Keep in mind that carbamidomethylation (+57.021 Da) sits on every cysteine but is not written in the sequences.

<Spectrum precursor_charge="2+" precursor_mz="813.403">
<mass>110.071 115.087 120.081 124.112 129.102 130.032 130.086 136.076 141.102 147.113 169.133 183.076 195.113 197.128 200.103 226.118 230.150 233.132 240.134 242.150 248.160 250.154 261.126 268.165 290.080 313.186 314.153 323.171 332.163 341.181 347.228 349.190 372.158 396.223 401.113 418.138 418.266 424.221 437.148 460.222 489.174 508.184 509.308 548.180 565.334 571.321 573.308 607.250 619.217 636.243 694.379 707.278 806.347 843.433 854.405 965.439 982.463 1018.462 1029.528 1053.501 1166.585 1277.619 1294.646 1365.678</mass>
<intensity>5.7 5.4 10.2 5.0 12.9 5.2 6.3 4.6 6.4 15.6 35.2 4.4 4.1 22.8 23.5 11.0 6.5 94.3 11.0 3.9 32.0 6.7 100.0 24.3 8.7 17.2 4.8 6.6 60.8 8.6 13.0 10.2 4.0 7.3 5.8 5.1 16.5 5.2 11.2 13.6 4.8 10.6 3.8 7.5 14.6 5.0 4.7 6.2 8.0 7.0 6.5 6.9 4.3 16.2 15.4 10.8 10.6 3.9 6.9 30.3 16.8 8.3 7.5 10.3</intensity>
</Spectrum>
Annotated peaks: 147.113 = y1 +K, 248.160 = y2 +T, 347.228 = y3 +V, 418.266 = y4 +A, 565.334 = y5 +F, 694.379 = y6 +E, 854.405 = y7 +C, 982.463 = y8 +Q, 1053.501 = y9 +A, 1166.585 = y10 +L, 1294.646 = y11 +Q, 1365.678 = y12 +A, 261.126 = b2 +M(ox)L, 332.163 = b3 +A, 460.222 = b4 +Q, 573.308 = b5 +L, 129.102 = y1-H2O, 130.086 = y1-NH3, 230.150 = y2-H2O, 965.439 = y8-NH3, 1277.619 = y11-NH3, 197.128 = b2-CH4SO, 268.165 = b3-CH4SO, 314.153 = b3-H2O, 396.223 = b4-CH4SO, 509.308 = b5-CH4SO, 233.132 = a2, 200.103 = int AQ, 242.150 = int QL, 290.080 = int CE, 313.186 = int LAQ, 418.138 = int QCE, 437.148 = int CEF, 489.174 = int AQCE, 508.184 = int CEFA, 120.081 = imm F
Interpretation: M(ox)LAQLAQCEFAVTK [firm]
Chemical formula: C70H116N18O22S2 | Monoisotopic mass: 1624.7953 Da | Matched intensity: 75% | Bond coverage: 12 of 13 | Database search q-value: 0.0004 | Observed mass: 1624.791 Da

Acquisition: Species in the dataset: Spodoptera frugiperda and Trichoplusia ni. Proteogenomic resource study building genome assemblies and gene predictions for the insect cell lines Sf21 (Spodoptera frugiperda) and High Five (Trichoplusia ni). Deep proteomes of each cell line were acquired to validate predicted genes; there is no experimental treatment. Sample details: strain: Sf21; material: cells; extract: tryptic peptides, high pH reversed-phase prefractionated; method: MaxQuant Andromeda peak list, HCD FTMS. Cleaved with trypsin. Fragments with a clear isotope pattern were recalculated as singly charged ions.